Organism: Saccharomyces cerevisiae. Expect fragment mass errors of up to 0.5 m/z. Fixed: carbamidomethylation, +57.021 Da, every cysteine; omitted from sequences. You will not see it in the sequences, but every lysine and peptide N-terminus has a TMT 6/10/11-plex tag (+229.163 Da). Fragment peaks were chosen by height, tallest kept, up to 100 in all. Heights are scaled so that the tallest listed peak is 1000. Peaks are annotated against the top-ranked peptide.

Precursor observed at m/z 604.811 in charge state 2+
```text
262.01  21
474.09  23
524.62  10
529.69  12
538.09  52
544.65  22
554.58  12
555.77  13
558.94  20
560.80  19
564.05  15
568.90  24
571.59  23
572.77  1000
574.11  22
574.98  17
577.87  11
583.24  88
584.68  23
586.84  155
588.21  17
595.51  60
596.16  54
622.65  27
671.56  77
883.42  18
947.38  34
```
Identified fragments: no ion series assigned
Peptide: no reliable match
Neutral mass: 1207.607 Da